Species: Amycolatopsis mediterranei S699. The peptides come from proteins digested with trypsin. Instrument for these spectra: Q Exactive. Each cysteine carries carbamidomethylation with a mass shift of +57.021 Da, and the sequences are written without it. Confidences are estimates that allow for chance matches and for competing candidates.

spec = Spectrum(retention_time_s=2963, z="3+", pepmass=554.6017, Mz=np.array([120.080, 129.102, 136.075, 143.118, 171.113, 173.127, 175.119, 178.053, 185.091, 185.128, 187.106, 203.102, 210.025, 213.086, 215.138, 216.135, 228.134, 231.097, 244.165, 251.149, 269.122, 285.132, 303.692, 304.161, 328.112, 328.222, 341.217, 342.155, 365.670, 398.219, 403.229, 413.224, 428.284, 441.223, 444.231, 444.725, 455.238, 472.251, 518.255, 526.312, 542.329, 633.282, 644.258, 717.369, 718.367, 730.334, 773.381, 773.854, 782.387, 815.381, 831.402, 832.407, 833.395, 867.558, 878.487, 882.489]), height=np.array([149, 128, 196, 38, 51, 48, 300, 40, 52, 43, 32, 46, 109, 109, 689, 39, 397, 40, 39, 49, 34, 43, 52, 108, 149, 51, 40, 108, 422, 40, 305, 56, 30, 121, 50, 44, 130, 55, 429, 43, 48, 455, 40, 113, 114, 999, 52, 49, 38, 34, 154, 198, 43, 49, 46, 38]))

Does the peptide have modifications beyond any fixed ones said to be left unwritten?
None.

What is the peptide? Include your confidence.
- VGFHLYNTPDDVER: 99%

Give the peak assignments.
175.119: y1, 403.229: y3, 518.255: y4, 633.282: y5, 730.334: y6, 365.670: y6 2+, 304.161: b3, 441.223: b4, 717.369: b6, 129.102: a2, 831.402: p 2+, 185.091: int(PD-CO), 213.086: int(PD), 251.149: int(HL), 285.132: int(FH), 328.112: int(PDD), 342.155: int(GFH), 398.219: int(FHL), 455.238: int(GFHL), 120.080: immonium F, 136.075: immonium Y